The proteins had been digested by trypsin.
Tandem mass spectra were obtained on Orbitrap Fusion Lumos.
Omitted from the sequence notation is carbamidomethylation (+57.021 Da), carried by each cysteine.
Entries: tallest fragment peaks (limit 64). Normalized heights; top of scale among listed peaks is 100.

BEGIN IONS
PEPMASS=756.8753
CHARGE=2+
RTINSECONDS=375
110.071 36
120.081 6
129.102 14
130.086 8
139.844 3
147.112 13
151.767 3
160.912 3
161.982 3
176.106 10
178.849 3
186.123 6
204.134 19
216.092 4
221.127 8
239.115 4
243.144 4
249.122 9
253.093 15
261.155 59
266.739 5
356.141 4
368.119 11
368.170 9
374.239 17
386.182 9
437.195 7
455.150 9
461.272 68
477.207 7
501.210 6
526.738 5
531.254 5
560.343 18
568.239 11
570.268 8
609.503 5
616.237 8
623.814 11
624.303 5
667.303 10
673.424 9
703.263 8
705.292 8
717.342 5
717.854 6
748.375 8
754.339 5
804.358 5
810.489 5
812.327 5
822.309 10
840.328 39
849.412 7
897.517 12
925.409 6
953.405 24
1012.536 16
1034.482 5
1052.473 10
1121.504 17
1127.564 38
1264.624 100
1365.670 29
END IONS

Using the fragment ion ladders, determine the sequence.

A precursor at m/z 756.8753 with charge 2+ means a neutral mass of 1511.736 Da.

Reading from the C-terminal end, the y series starts at water plus a proton (19.018):
y1 147.112: +128.094 = K
y2 204.134: +57.022 = G
y3 261.155: +57.021 = G
y4 374.239: +113.084 = L/I
y5 461.272: +87.033 = S
y6 560.343: +99.071 = V
y7 673.424: +113.081 = L/I
y8 810.489: +137.065 = H
y9 897.517: +87.028 = S
y10 1012.536: +115.019 = D
y11 1127.564: +115.028 = D
y12 1264.624: +137.060 = H
y13 1365.670: +101.046 = T
From the last y ion to the whole peptide (MH+): 147.07 = F

With a proton (1.007) as the starting point, the b ladder from the N-terminus reads:
b2 249.122: +248.115 = a gap that fits F + T (order open)
b3 386.182: +137.060 = H
b4 501.210: +115.028 = D
b5 616.237: +115.027 = D
b6 703.263: +87.026 = S
b7 840.328: +137.065 = H
b8 953.405: +113.077 = L/I
b9 1052.473: +99.068 = V

The spectrum is assigned to FTHDDSHLVSLGGK, calculated mass 1511.737 Da. Caveat: nothing in these steps tells L from I.

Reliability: 99%
What each peak is:
147.112,y(1)
204.134,y(2)
261.155,y(3)
374.239,y(4)
461.272,y(5)
560.343,y(6)
673.424,y(7)
810.489,y(8)
897.517,y(9)
1012.536,y(10)
1127.564,y(11)
1264.624,y(12)
1365.670,y(13)
249.122,b(2)
386.182,b(3)
501.210,b(4)
616.237,b(5)
703.263,b(6)
840.328,b(7)
953.405,b(8)
477.207,b(8)(2+)
1052.473,b(9)
526.738,b(9)(2+)
570.268,b(10)(2+)
129.102,y(1)-H2O
130.086,y(1)-NH3
186.123,y(2)-H2O
243.144,y(3)-H2O
623.814,y(12)-H2O(2+)
624.303,y(12)-NH3(2+)
368.170,b(3)-H2O
822.309,b(7)-H2O
1034.482,b(9)-H2O
1121.504,b(10)-H2O
221.127,a(2)
812.327,a(7)
925.409,a(8)
748.375,parent-NH3(2+)
239.115,int(TH)
253.093,int(HD)
368.119,int(HDD)
455.150,int(HDDS)
110.071,imm H
120.081,imm F